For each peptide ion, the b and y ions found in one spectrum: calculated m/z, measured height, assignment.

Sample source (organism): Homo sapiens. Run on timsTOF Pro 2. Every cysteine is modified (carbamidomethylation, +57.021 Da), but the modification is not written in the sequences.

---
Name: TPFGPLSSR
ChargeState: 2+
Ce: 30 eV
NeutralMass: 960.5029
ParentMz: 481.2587
productMz: [346.176, 349.183, 403.198, 462.267, 559.320, 616.341, 763.410, 860.462]
h: [202, 125, 131, 402, 165, 999, 700, 207]
ion: ["b3", "y3", "b4", "y4", "y5", "y6", "y7", "y8"]

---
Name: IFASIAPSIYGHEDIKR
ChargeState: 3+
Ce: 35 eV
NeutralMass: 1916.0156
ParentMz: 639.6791
productMz: [261.160, 303.214, 332.197, 399.217, 416.298, 419.229, 509.259, 531.325, 657.844, 660.367, 693.362, 693.856, 749.904, 787.435, 793.420, 797.426, 828.939, 854.448, 902.473, 1017.511, 1130.595, 1217.627, 1314.680, 1386.705]
h: [999, 468, 786, 562, 468, 668, 574, 258, 598, 358, 592, 820, 452, 273, 744, 349, 383, 349, 471, 322, 194, 176, 137, 243]
ion: ["b2", "y2", "b3", "y6++", "y3", "b4", "y8++", "y4", "y11++", "y5", "y12++", "b13++", "y13++", "b8", "y14++", "y6", "y15++", "y7", "y16++", "y8", "y9", "y10", "y11", "b13"]

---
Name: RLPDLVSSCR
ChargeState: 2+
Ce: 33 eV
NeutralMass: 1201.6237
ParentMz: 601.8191
productMz: [335.150, 482.272, 509.214, 595.356, 694.425, 721.366, 781.457, 933.446, 1046.530]
h: [502, 903, 999, 641, 513, 182, 619, 652, 609]
ion: ["y2", "b4", "y4", "b5", "b6", "y6", "b7", "y8", "y9"]

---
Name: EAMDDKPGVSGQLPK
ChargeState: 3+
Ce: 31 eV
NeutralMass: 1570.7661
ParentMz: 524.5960
productMz: [244.166, 357.250, 485.308, 505.803, 542.330, 563.317, 620.830, 629.362, 686.350, 690.276, 728.430, 785.452, 882.504, 943.419, 1030.451]
h: [425, 133, 504, 544, 674, 578, 485, 999, 551, 285, 159, 292, 236, 166, 183]
ion: ["y2", "y3", "y4", "y10++", "y5", "y11++", "y12++", "y6", "y13++", "b6", "y7", "y8", "y9", "b9", "b10"]

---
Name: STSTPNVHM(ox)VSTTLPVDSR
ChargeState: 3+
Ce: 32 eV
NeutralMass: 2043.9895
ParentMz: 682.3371
productMz: [287.153, 573.299, 588.262, 787.431, 834.917, 834.922, 888.479, 975.511, 1070.494]
h: [497, 999, 301, 391, 551, 536, 322, 220, 256]
ion: ["y5++", "y5", "b6", "y7", "b16++", "y15++", "y8", "y9", "b10"]

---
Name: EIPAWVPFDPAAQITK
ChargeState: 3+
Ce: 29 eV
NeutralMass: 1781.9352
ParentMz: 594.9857
productMz: [243.134, 364.719, 422.232, 489.303, 544.293, 560.340, 593.827, 597.303, 631.377, 696.372, 728.430, 770.912, 793.424, 843.457, 990.525, 1087.578, 1186.647]
h: [858, 740, 552, 548, 999, 529, 831, 635, 776, 474, 783, 717, 384, 411, 411, 290, 470]
ion: ["b2", "y7++", "y8++", "y4", "y10++", "y5", "y11++", "b5", "y6", "b6", "y7", "y14++", "b7", "y8", "y9", "y10", "y11"]

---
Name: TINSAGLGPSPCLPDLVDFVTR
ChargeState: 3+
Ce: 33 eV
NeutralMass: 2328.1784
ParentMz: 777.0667
productMz: [329.182, 375.235, 416.214, 487.251, 522.303, 531.285, 544.273, 637.330, 657.357, 714.378, 716.369, 736.399, 808.411, 836.922, 849.483, 893.464, 898.463, 921.975, 964.510, 1001.009, 1061.563, 1155.546, 1174.647, 1268.630]
h: [274, 567, 547, 812, 384, 927, 523, 567, 754, 495, 850, 658, 543, 682, 437, 999, 697, 538, 562, 442, 451, 552, 264, 519]
ion: ["b3", "y3", "b4", "b5", "y4", "y9++", "b6", "y5", "b7", "b8", "y12++", "y6", "y14++", "y15++", "y7", "y16++", "b10", "y17++", "y8", "y19++", "y9", "b12", "y10", "b13"]

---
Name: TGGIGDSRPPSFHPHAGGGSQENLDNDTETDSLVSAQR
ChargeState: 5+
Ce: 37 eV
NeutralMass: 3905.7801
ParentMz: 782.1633
productMz: [303.178, 329.182, 374.215, 386.203, 461.247, 501.230, 553.278, 560.315, 586.788, 603.802, 655.318, 673.399, 718.337, 744.363, 760.431, 772.374, 836.403, 864.914, 875.458, 889.414, 893.424, 936.940, 976.506, 1000.970, 1025.501, 1065.491, 1105.548, 1122.512, 1172.569, 1206.596, 1236.568, 1293.589, 1309.628, 1321.623, 1351.103, 1401.627, 1435.666, 1533.693]
h: [79, 147, 199, 72, 999, 92, 111, 870, 124, 98, 102, 208, 94, 175, 193, 170, 103, 52, 116, 192, 82, 117, 266, 193, 60, 88, 95, 94, 15, 60, 64, 98, 26, 7, 62, 95, 20, 43]
ion: ["y2", "b4", "y3", "b5", "y4", "b6", "y10++", "y5", "b12++", "y11++", "b13++", "y6", "y13++", "b8", "y7", "b15++", "b17++", "b18++", "y8", "y16++", "b19++", "b20++", "y9", "b21++", "b11", "b22++", "y10", "b23++", "b12", "y11", "b25++", "b26++", "b13", "y12", "b27++", "b28++", "y13", "y29++"]

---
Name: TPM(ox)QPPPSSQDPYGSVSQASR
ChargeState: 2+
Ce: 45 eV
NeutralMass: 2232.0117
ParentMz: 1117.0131
productMz: [474.202, 548.279, 571.254, 647.347, 734.379, 954.464, 1182.510]
h: [883, 999, 890, 659, 679, 652, 734]
ion: ["b4", "y5", "b5", "y6", "y7", "y9", "b11"]

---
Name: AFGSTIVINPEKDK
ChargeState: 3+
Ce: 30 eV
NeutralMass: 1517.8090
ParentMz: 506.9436
productMz: [276.134, 308.669, 390.235, 422.232, 464.214, 471.766, 519.277, 577.298, 578.832, 616.330, 622.348, 650.859, 676.366, 724.393, 730.373, 843.457, 942.525, 1055.609, 1243.689]
h: [345, 379, 255, 195, 423, 391, 447, 377, 518, 999, 469, 552, 163, 260, 505, 270, 182, 294, 241]
ion: ["b3", "y5++", "y3", "y7++", "b5", "y8++", "y4", "b6", "y10++", "y5", "y11++", "y12++", "b7", "y13++", "y6", "y7", "y8", "y9", "y11"]

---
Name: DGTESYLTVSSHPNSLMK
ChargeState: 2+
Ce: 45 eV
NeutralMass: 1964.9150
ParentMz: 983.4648
productMz: [391.237, 478.269, 490.178, 653.241, 689.365, 766.325, 826.424, 867.373, 1000.488, 1053.474, 1200.604, 1313.688]
h: [810, 683, 620, 568, 614, 539, 999, 729, 413, 350, 712, 781]
ion: ["y3", "y4", "b5", "b6", "y6", "b7", "y7", "b8", "y9", "b10", "y11", "y12"]

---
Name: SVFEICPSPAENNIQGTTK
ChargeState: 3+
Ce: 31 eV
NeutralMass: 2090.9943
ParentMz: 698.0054
productMz: [324.190, 406.230, 438.233, 463.219, 534.288, 576.303, 586.799, 630.315, 647.372, 678.841, 736.333, 758.857, 761.415, 875.458, 879.920, 920.418, 953.454, 1004.501, 1075.538, 1088.508, 1172.591, 1217.551, 1259.623, 1356.675]
h: [740, 549, 378, 724, 872, 645, 792, 565, 478, 374, 442, 999, 732, 613, 498, 183, 466, 92, 442, 290, 290, 446, 549, 462]
ion: ["y6++", "y4", "y8++", "b4", "y5", "b5", "y11++", "y12++", "y6", "y13++", "b6", "y14++", "y7", "y8", "y16++", "b8", "y17++", "y9", "y10", "b10", "y11", "b11", "y12", "y13"]